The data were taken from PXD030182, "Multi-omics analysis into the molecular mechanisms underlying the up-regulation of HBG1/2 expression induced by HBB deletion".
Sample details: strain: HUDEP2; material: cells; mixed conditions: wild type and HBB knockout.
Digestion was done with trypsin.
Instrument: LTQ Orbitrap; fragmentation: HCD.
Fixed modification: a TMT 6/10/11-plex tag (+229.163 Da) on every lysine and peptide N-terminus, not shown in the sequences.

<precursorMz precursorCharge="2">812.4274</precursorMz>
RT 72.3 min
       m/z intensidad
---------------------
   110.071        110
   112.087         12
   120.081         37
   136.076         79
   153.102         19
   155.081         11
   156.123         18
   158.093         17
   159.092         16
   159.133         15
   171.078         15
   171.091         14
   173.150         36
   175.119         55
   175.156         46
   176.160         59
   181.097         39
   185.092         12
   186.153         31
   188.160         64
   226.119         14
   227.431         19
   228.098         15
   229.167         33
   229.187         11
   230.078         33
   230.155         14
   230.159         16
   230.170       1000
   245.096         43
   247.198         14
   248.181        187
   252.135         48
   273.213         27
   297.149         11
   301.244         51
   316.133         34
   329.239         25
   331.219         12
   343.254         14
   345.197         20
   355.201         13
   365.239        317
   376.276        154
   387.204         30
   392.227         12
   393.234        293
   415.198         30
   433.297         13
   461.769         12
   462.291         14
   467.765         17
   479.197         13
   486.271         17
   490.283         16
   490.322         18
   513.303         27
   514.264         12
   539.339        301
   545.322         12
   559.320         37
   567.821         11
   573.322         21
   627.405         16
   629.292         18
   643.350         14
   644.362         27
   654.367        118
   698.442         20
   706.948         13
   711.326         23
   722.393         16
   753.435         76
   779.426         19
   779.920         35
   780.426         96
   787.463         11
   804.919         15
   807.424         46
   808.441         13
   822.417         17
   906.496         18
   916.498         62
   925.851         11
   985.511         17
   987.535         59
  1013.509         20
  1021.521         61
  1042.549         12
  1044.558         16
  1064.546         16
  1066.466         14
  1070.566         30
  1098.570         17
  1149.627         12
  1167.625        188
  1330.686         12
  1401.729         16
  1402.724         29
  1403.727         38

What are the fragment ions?
136.076: immonium Y; 230.170: whole tag; 316.133: int. PM(ox)A; 365.239: a1; 376.276: y1; 393.234: b1; 462.291: a2; 479.197: int. PM(ox)AY; 490.283: b2; 539.339: y2; 573.322: b3-CH4SO; 644.362: b4-CH4SO; 654.367: y3; 753.435: y4; 780.426: precursor-CH4SO^2; 807.424: b5-CH4SO; 906.496: b6-CH4SO; 916.498: y5; 987.535: y6; 1021.521: b7-CH4SO; 1070.566: y7-CH4SO; 1167.625: y8-CH4SO

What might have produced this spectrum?
YPM(ox)AYVDYK
Confidence in the match: confident

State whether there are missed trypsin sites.
Zero missed sites.

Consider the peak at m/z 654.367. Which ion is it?
m/z 654.367 = y3; the last 3 residues (DYK), charge 1+.

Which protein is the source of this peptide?
Mitochondrial import receptor subunit TOM34 (TOMM34, Q15785), residues 101 to 109.